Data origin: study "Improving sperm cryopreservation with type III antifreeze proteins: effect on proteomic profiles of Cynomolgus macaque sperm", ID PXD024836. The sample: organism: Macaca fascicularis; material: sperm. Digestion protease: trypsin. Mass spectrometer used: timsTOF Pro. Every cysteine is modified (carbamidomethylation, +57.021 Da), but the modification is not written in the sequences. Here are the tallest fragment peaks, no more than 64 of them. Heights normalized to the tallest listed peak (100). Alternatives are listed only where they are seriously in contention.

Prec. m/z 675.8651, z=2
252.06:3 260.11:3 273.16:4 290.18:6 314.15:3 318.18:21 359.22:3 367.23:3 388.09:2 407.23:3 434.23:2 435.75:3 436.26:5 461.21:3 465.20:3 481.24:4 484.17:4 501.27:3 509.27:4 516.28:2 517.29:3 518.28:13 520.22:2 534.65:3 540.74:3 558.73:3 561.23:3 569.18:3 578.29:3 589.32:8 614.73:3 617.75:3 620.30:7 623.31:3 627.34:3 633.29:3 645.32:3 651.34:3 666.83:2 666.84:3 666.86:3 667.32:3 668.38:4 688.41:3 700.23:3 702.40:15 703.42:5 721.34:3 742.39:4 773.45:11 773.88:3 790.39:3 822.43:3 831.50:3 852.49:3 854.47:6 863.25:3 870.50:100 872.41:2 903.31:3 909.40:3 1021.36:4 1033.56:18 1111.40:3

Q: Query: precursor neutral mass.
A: 1349.716 Da. Working: subtract the proton mass 1.00728 from the m/z, then multiply by 2.

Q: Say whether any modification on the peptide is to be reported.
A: No, there is none to report.

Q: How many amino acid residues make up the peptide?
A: A total of 13 residues.

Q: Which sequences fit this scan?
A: FGIYPALASLNGK - 99%

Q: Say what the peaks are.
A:
- y5, 518.28
- y6 +A, 589.32
- y7 +L, 702.40
- y8 +A, 773.45
- y9 +P, 870.50
- y9²⁺, 435.75
- y10²⁺ +Y, 517.29
- b3 +FGI, 318.18
- b4 +Y, 481.24
- b5 +P, 578.29
- b10, 1033.56
- y5-NH3, 501.27
- y9-H2O, 852.49
- a3, 290.18
- prec-H2O²⁺, 666.86

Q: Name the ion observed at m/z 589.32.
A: Ion: y6. m/z: 589.32. Corresponds to the last 6 residues (ASLNGK), charge 1+.